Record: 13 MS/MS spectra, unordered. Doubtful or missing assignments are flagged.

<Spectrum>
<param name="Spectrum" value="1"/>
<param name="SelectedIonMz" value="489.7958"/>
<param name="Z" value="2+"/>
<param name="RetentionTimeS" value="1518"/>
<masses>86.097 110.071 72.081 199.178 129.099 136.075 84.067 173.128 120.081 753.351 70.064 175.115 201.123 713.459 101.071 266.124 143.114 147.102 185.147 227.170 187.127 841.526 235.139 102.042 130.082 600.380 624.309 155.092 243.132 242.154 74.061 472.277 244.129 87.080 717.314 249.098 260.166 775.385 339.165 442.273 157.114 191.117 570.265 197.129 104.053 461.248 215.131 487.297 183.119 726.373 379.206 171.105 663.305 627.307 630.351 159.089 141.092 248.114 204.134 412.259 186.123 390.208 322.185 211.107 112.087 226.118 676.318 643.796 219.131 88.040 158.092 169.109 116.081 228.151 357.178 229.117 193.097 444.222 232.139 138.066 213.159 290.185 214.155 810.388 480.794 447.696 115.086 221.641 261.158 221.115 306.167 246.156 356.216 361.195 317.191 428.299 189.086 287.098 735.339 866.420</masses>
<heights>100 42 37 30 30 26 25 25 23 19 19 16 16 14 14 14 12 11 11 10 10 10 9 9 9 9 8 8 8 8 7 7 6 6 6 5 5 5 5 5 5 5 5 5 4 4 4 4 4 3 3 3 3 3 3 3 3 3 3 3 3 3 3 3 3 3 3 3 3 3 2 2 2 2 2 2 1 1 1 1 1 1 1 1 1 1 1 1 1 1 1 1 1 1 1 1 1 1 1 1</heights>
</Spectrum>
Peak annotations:
- 246.156: y2 +AR
- 317.191: y3 +A
- 487.297: y5 +GL
- 600.380: y6 +L
- 713.459: y7 +I
- 841.526: y8 +Q
- 266.124: b2 +HQ
- 379.206: b3 +I
- 158.092: y1-NH3
- 248.114: b2-H2O
- 249.098: b2-NH3
- 361.195: b3-H2O
- 480.794: precursor-H2O++
- 86.097: L/I immonium
- 101.071: Q immonium
- 110.071: H immonium
- 112.087: R-NH3 immonium
Candidate peptides:
#1 HQILGLAAR (99%)
PTMs: none

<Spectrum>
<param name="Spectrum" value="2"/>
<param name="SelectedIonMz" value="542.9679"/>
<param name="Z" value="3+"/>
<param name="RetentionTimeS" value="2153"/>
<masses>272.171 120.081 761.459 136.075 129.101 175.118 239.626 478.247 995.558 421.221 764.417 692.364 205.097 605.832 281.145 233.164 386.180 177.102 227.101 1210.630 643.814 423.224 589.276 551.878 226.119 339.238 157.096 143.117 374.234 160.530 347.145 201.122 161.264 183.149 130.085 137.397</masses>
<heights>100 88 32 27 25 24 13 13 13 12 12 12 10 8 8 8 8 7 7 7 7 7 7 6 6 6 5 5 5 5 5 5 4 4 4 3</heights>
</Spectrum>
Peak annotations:
- 423.224: y3 +EFK
- 761.459: y6 +PLK
- 995.558: y8 +SF
- 1210.630: y10 +SQ
- 605.832: y10++
- 764.417: y13++ +GFL
- 157.096: b2 +VG
- 130.085: y1-NH3
- 129.101: a2
- 339.238: internal PLK
- 120.081: F immonium
Candidate peptides:
#1 VGFLSQSFPLKEFK (45%)
#2 VGFLSQSFPIKEFK (45%)

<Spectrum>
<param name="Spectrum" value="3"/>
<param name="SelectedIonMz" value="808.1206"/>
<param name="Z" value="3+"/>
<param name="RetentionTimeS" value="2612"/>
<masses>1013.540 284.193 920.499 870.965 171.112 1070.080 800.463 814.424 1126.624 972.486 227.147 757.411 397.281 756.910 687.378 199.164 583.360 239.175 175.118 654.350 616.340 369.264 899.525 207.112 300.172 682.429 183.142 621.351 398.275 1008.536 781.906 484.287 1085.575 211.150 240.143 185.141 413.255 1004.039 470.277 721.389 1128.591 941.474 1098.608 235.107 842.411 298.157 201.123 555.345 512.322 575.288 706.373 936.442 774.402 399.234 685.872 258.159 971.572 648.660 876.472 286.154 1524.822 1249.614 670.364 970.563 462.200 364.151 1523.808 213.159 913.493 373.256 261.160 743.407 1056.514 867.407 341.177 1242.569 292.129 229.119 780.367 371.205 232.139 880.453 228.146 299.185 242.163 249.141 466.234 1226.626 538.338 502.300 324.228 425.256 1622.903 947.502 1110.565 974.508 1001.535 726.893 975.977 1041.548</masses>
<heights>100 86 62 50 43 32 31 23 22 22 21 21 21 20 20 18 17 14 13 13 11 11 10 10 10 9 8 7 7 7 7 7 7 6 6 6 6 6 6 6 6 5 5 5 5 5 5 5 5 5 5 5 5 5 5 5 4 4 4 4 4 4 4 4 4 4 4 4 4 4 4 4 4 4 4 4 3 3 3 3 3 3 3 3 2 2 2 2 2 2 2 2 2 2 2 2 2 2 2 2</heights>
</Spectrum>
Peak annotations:
- 175.118: y1 +R
- 373.256: y3 +VV
- 502.300: y4 +E
- 616.340: y5 +N
- 687.378: y6 +A
- 800.463: y7 +L
- 899.525: y8 +V
- 970.563: y9 +A
- 621.351: y11++ +RD
- 685.872: y12++ +E
- 721.389: y13++ +A
- 756.910: y14++ +A
- 814.424: y15++ +D
- 870.965: y16++ +L
- 920.499: y17++ +V
- 1013.540: y18++ +W
- 1070.080: y19++ +L
- 1126.624: y20++ +L
- 171.112: b2 +AV
- 284.193: b3 +L
- 397.281: b4 +L
- 583.360: b5 +W
- 682.429: b6 +V
- 726.893: b13++
- 1523.808: b14 +A
- 1622.903: b15 +V
- 484.287: y4-H2O
- 201.123: internal LD-CO
- 213.159: internal VL
- 229.119: internal LD
- 258.159: internal WV-CO
- 286.154: internal WV
- 300.172: internal LW
- 413.255: internal LLW
- 512.322: internal VLLW
- 757.411: y14++ iso1
- 971.572: y9 iso1
- 1524.822: b14 iso1
Candidate peptides:
#1 AVLLWVLDAAERDAVLANEVVR (99%)
PTMs: none

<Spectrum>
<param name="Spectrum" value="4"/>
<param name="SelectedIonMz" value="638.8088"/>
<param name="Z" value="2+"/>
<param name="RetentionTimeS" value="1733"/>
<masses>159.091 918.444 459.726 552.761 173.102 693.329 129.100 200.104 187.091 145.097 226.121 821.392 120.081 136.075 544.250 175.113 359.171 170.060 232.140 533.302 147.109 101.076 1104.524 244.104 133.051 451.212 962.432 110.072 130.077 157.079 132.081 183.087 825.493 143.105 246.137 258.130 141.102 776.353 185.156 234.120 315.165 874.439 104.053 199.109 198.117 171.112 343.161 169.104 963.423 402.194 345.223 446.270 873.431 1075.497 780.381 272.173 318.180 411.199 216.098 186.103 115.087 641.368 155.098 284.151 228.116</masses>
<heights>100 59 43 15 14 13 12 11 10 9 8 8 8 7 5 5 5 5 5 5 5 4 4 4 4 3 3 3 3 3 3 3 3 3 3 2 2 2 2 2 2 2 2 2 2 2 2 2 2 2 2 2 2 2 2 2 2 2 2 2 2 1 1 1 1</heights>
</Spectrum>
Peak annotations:
- 232.140: y2 +GR
- 345.223: y3 +I
- 446.270: y4 +T
- 533.302: y5 +S
- 693.329: y6 +C(+57.02)
- 821.392: y7 +Q
- 411.199: y7++
- 918.444: y8 +P
- 459.726: y8++
- 1104.524: y9 +W
- 552.761: y9++
- 359.171: b3 +TAW
- 402.194: y7-H2O++
- 451.212: y8-NH3++
- 544.250: y9-NH3++
- 145.097: a2
- 171.112: internal IG
- 159.091: W immonium
Candidate peptides:
#1 TAWPQC(+57.02)STIGR (99%)
PTMs: carbamidomethylation on C6

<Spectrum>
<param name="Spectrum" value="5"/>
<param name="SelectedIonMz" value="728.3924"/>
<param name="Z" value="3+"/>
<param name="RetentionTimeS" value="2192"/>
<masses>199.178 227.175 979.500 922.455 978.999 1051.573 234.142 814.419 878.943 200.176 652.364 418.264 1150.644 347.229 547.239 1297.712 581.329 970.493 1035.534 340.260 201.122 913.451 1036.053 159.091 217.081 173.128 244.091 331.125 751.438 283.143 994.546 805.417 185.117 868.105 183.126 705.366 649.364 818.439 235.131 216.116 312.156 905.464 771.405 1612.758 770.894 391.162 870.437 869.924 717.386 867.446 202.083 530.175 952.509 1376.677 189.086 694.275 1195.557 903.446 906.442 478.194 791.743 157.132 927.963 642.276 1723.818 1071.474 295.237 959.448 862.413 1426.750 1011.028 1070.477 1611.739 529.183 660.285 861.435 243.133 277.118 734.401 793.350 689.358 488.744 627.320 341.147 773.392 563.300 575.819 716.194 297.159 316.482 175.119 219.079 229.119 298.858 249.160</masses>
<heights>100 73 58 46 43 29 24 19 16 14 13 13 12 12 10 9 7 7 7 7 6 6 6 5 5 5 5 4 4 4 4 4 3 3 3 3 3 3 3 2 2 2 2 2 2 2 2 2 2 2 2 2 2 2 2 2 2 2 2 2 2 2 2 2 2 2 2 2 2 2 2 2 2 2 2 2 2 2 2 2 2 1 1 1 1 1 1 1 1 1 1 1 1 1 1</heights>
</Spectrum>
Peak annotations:
- 234.142: y2 +SK
- 347.229: y3 +L
- 418.264: y4 +A
- 581.329: y5 +Y
- 652.364: y6 +A
- 751.438: y7 +V
- 994.546: y9 +DK
- 1051.573: y10 +G
- 1150.644: y11 +V
- 575.819: y11++
- 1297.712: y12 +F
- 649.364: y12++
- 1426.750: y13 +E
- 770.894: y14++ +N
- 814.419: y15++ +S
- 878.943: y16++ +E
- 922.455: y17++ +S
- 978.999: y18++ +L
- 1035.534: y19++ +L
- 227.175: b2 +LL
- 340.260: b3 +L
- 201.122: y4-NH3++
- 734.401: y7-NH3
- 705.366: y13-NH3++
- 805.417: y15-H2O++
- 869.924: y16-H2O++
- 870.437: y16-NH3++
- 913.451: y17-H2O++
- 970.493: y18-NH3++
- 199.178: a2
- 189.086: internal SE-CO
- 202.083: internal SN
- 217.081: internal SE
- 244.091: internal NE
- 277.118: internal EF
- 331.125: internal ESN
- 391.162: internal NEF
- 478.194: internal SNEF
- 979.500: y18++ iso1
Candidate peptides:
#1 LLLSESNEFVGDKVAYALSK (99%)
PTMs: none

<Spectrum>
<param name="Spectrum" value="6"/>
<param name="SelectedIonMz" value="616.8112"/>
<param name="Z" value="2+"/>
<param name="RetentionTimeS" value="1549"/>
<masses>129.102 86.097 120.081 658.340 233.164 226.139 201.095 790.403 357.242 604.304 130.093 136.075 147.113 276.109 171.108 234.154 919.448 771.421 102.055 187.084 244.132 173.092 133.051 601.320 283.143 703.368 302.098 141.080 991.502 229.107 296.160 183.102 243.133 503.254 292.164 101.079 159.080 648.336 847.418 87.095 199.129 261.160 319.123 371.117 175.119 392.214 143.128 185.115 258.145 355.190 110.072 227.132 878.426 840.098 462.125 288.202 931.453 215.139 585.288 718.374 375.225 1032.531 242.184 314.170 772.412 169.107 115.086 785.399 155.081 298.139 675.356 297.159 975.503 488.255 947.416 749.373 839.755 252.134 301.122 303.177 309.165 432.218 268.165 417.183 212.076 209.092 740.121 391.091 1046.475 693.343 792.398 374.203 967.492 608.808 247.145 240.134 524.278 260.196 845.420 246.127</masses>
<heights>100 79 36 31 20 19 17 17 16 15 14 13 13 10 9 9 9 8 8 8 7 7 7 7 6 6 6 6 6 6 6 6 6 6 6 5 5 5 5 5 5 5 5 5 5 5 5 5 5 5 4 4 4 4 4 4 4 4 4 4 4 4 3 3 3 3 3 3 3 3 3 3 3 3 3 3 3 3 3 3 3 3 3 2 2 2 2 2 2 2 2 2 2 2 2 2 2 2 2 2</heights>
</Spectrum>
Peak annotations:
- 175.119: y1 +R
- 303.177: y2 +Q
- 432.218: y3 +E
- 503.254: y4 +A
- 604.304: y5 +T
- 703.368: y6 +V
- 790.403: y7 +S
- 919.448: y8 +E
- 1032.531: y9 +L
- 314.170: b3 +EAL
- 296.160: b3-H2O
- 102.055: a1
- 173.092: a2
- 86.097: L/I immonium
Candidate peptides:
#1 EALESVTAEQR (99%)
PTMs: none
Probable co-eluting peptide: ADDC(+57.02)IGPEVEK/2 at m/z 616.78, with y1 147.113, b3 302.098, y3 375.225, b4 462.125, y5 601.320, y6 658.340, y7 771.421, y8 931.453, y9 1046.475

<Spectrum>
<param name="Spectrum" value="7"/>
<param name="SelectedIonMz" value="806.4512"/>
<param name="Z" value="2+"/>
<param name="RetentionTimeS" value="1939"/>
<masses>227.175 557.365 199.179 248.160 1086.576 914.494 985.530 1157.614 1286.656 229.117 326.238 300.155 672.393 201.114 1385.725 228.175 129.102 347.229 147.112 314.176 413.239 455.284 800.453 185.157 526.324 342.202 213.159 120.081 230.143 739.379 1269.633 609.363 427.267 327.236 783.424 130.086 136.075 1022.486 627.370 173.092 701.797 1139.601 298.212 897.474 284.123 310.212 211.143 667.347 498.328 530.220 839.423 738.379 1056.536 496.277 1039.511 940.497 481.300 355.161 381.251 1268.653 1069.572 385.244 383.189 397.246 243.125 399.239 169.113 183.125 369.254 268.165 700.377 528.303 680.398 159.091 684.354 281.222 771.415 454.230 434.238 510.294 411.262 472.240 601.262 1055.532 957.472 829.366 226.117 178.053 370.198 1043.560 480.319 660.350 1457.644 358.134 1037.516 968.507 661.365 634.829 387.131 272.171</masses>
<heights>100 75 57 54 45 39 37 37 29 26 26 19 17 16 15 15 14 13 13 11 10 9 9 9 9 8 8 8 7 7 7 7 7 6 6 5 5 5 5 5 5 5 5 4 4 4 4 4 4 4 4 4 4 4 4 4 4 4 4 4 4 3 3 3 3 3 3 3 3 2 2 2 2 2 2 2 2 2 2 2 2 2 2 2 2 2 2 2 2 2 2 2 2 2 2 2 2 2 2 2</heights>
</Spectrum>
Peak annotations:
- 147.112: y1 +K
- 248.160: y2 +T
- 347.229: y3 +V
- 557.365: y5 +PL
- 672.393: y6 +D
- 800.453: y7 +Q
- 914.494: y8 +N
- 985.530: y9 +A
- 1086.576: y10 +T
- 1157.614: y11 +A
- 1286.656: y12 +E
- 1385.725: y13 +V
- 227.175: b2 +LL
- 455.284: b4 +VE
- 526.324: b5 +A
- 627.370: b6 +T
- 1055.532: b10
- 129.102: y1-H2O
- 130.086: y1-NH3
- 783.424: y7-NH3
- 897.474: y8-NH3
- 968.507: y9-NH3
- 1139.601: y11-H2O
- 1268.653: y12-H2O
- 1269.633: y12-NH3
- 634.829: y12-H2O++
- 684.354: y13-H2O++
- 609.363: b6-H2O
- 680.398: b7-H2O
- 1037.516: b10-H2O
- 199.179: a2
- 498.328: a5
- 173.092: internal AT
- 211.143: internal PL
- 213.159: internal LV
- 229.117: internal VE
- 300.155: internal VEA
- 310.212: internal PLV
- 342.202: internal LVE
- 358.134: internal NQD
- 411.262: internal PLVT
- 413.239: internal LVEA
- 454.230: internal QDPL
Candidate peptides:
#1 LLVEATANQDPLVTK (99%)
PTMs: none

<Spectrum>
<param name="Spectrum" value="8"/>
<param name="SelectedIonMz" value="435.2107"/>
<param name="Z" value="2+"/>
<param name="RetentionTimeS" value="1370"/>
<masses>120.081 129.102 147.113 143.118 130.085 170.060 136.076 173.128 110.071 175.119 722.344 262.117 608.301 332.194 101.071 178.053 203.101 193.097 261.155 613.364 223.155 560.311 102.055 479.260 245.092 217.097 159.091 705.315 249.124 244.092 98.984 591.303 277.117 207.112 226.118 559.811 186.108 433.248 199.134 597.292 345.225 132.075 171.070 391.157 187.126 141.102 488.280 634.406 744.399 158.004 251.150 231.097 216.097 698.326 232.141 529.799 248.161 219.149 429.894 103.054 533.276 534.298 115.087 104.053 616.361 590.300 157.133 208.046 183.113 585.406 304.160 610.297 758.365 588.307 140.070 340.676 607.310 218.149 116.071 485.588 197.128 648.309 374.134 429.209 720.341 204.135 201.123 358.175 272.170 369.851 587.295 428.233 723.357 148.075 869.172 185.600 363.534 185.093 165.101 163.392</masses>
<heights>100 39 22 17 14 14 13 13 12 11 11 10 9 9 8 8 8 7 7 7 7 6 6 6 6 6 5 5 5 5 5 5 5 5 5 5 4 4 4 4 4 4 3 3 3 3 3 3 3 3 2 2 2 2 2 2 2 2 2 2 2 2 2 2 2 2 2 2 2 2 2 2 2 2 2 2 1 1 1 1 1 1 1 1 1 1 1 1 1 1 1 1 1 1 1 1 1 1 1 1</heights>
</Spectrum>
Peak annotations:
- 147.113: y1 +K
- 261.155: y2 +N
- 332.194: y3 +A
- 479.260: y4 +F
- 608.301: y5 +E
- 722.344: y6 +N
- 262.117: b2 +FN
- 391.157: b3 +E
- 129.102: y1-H2O
- 130.085: y1-NH3
- 705.315: y6-NH3
- 245.092: b2-NH3
- 374.134: b3-NH3
- 102.055: E immonium
- 120.081: F immonium
Candidate peptides:
#1 FNEFANK (99%)
PTMs: none

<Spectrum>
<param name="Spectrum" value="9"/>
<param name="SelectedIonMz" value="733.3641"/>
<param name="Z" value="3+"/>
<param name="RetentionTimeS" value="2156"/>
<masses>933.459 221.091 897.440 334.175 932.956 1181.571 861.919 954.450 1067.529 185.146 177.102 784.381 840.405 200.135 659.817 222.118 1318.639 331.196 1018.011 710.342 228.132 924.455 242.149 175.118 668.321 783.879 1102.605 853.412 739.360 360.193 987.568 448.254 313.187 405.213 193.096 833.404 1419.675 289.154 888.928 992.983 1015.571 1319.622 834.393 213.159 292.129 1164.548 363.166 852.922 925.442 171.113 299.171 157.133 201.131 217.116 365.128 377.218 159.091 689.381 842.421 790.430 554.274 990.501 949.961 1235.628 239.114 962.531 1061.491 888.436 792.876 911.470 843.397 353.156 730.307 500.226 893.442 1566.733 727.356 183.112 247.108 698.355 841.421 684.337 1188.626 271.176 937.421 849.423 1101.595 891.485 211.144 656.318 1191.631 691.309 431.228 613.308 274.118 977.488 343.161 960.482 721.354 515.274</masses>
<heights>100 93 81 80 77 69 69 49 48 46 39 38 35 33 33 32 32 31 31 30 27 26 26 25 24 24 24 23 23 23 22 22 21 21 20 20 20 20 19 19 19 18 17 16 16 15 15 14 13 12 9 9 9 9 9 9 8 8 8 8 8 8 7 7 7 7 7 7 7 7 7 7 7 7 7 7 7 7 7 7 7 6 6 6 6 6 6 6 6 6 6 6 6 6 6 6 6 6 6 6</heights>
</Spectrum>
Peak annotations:
- 175.118: y1 +R
- 554.274: y4 +TFM
- 668.321: y5 +N
- 739.360: y6 +A
- 840.405: y7 +T
- 954.450: y8 +N
- 1067.529: y9 +L
- 1181.571: y10 +N
- 1318.639: y11 +H
- 659.817: y11++
- 1419.675: y12 +T
- 710.342: y12++
- 1566.733: y13 +F
- 783.879: y13++
- 833.404: y14++ +V
- 861.919: y15++ +G
- 897.440: y16++ +A
- 932.956: y17++ +A
- 1018.011: y19++ +GL
- 221.091: b2 +YG
- 334.175: b3 +L
- 405.213: b4 +A
- 721.354: y6-H2O
- 937.421: y8-NH3
- 1164.548: y10-NH3
- 852.922: y15-H2O++
- 853.412: y15-NH3++
- 888.436: y16-H2O++
- 888.928: y16-NH3++
- 924.455: y17-NH3++
- 193.096: a2
- 377.218: a4
- 727.356: precursor-H2O+++
- 171.113: internal GL
- 228.132: internal NL
- 239.114: internal TH
- 242.149: internal GLA
- 299.171: internal AAGV
- 313.187: internal GLAA
- 353.156: internal THN
- 363.166: internal NTF
- 500.226: internal FTHN
- 784.381: y13++ iso1
- 933.459: y17++ iso1
Candidate peptides:
#1 YGLAAGVFTHNLNTANTFMR (99%)
PTMs: none

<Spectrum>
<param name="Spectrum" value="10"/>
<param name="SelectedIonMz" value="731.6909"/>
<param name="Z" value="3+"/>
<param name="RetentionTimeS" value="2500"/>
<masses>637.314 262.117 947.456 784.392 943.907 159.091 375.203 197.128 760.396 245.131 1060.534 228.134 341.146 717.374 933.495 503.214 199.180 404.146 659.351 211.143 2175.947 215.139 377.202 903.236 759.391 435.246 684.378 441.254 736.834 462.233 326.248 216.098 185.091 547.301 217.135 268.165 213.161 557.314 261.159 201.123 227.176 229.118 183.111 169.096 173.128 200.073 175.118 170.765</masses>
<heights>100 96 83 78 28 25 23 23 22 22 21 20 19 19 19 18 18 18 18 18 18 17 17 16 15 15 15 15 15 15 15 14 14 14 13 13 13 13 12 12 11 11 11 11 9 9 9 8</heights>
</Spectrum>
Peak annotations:
- 377.202: y3 +TEK
- 637.314: y5 +PY
- 784.392: y6 +F
- 947.456: y7 +Y
- 1060.534: y8 +I
- 262.117: b2 +FN
- 375.203: b3 +I
- 341.146: internal PGAD
Candidate peptides:
#1 FNIVSPGADMTIYFPYTEK (90%)
PTMs: none

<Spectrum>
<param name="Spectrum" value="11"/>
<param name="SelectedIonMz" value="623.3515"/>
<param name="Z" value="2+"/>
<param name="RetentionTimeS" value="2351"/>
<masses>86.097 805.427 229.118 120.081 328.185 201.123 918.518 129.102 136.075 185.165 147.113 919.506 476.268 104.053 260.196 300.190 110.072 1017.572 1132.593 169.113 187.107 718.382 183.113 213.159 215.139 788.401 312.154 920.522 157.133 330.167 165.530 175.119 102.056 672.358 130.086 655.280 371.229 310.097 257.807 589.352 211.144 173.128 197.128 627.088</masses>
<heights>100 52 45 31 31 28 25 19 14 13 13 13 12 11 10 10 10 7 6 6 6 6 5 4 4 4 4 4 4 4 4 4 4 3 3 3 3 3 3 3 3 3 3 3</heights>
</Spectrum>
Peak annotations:
- 147.113: y1 +K
- 260.196: y2 +I
- 476.268: y4 +SE
- 589.352: y5 +L
- 805.427: y7 +SE
- 918.518: y8 +L
- 1017.572: y9 +V
- 1132.593: y10 +D
- 229.118: b2 +LD
- 328.185: b3 +V
- 129.102: y1-H2O
- 130.086: y1-NH3
- 371.229: y3-H2O
- 788.401: y7-NH3
- 201.123: a2
- 300.190: a3
- 185.165: internal VL-CO
- 213.159: internal VL
- 312.154: internal LSE-H2O
- 330.167: internal LSE
- 86.097: L/I immonium
- 102.056: E immonium
Candidate peptides:
#1 LDVLSELSEIK (99%)
PTMs: none

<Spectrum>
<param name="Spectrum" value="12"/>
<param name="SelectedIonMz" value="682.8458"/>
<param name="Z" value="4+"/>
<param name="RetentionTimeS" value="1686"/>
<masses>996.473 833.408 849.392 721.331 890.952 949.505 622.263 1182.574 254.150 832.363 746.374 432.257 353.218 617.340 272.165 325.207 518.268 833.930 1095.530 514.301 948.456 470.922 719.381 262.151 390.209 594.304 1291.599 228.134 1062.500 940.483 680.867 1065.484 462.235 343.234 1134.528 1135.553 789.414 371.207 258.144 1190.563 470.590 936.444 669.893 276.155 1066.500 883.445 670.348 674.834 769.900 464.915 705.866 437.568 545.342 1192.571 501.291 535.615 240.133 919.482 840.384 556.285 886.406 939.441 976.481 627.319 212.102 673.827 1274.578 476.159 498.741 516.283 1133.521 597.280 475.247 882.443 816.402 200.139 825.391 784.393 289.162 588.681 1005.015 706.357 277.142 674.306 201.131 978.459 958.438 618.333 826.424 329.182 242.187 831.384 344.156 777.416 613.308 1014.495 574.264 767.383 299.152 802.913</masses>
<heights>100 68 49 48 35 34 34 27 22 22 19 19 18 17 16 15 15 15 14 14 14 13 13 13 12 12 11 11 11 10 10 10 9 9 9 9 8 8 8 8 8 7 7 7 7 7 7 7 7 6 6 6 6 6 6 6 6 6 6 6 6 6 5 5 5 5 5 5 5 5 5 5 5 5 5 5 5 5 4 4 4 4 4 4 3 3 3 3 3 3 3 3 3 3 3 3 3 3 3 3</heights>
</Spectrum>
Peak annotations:
- 276.155: y2 +EK
- 462.235: y3 +W
- 622.263: y4 +C(+57.02)
- 721.331: y5 +V
- 849.392: y6 +Q
- 948.456: y7 +V
- 1062.500: y8 +N
- 1133.521: y9 +A
- 1190.563: y10 +G
- 1291.599: y11 +T
- 200.139: b2 +KA
- 329.182: b3 +E
- 514.301: b5 +GK
- 886.406: b8 +PC(+57.02)D
- 1014.495: b9 +K
- 556.285: b10++ +P
- 613.308: b11++ +N
- 719.381: b13++ +IV
- 769.900: b14++ +T
- 833.930: b16++ +GA
- 890.952: b17++ +N
- 594.304: b17+++
- 940.483: b18++ +V
- 627.319: b18+++
- 258.144: y2-H2O
- 831.384: y6-H2O
- 832.363: y6-NH3
- 1274.578: y11-NH3
- 498.741: b9-H2O++
- 789.414: b15-H2O++
- 882.443: b17-NH3++
- 344.156: internal TGAN
- 476.159: internal C(+57.02)WE
Candidate peptides:
#1 KAEGKPC(+57.02)DKPNIVTGANVQVC(+57.02)WEK (99%)
PTMs: carbamidomethylation on C7 and carbamidomethylation on C21

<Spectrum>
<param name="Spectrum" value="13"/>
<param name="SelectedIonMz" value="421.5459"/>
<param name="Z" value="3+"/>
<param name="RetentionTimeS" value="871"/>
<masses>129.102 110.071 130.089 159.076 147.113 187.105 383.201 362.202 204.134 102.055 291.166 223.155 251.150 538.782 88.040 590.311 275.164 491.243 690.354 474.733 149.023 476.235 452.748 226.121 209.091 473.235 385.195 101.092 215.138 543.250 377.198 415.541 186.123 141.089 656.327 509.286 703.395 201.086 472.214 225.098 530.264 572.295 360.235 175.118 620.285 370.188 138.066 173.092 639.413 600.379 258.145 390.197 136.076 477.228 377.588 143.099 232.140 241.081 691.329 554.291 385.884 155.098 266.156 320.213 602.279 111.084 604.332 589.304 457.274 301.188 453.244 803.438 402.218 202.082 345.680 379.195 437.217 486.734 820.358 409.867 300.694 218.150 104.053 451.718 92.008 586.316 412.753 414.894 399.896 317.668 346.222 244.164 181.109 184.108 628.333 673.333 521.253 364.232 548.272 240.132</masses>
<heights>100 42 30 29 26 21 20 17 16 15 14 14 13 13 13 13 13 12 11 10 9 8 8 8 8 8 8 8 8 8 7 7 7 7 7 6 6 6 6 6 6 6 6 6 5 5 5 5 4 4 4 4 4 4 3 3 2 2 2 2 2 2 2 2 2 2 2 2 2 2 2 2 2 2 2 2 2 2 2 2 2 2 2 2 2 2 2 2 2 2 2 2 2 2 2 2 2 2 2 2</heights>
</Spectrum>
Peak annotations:
- 147.113: y1 +K
- 204.134: y2 +G
- 291.166: y3 +S
- 362.202: y4 +A
- 491.243: y5 +E
- 620.285: y6 +E
- 691.329: y7 +A
- 820.358: y8 +E
- 474.733: y9++ +K
- 538.782: y10++ +K
- 383.201: y11+++ +A
- 572.295: b5
- 486.734: b9++
- 129.102: y1-H2O
- 130.089: y1-NH3
- 186.123: y2-H2O
- 187.105: y2-NH3
- 173.092: y4-NH3++
- 473.235: y5-H2O
- 602.279: y6-H2O
- 530.264: y10-NH3++
- 554.291: b5-H2O
- 88.040: a1
- 159.076: a2
- 415.541: precursor-H2O+++
- 102.055: E immonium
Candidate peptides:
#1 DAKKEAEEASGK (99%)
PTMs: none
Probable co-eluting peptide: NKITITNDKGR/3 at m/z 420.57, with y1 175.118, y2 232.140, y3 360.235, b4 457.274, y5 589.304, y6 690.354, y7 803.438

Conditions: The sample derives from Musa AAB Group. Fruit pulp proteomes of two plantain banana cultivars were followed from bunch emergence to maturity to study starch and sugar synthesis and breakdown. Five plants per cultivar were sampled repeatedly, one fruit per plant, at successive weeks after bunch emergence (6 to 12 weeks analysed by proteomics), combined with metabolite quantification and flux modelling. Lyophilized fruit pulp; phenol extraction with ammonium acetate precipitation; 20 µg protein trypsin digested, C18 spin column cleanup; Ultimate 3000 UPLC with Q Exactive Orbitrap; label-free quantification in Progenesis with Mascot search. Recorded for this sample: material: fruit pulp; extract: phenol extraction, ammonium acetate precipitation, tryptic digest. Protease: trypsin. Which instrument? Q Exactive.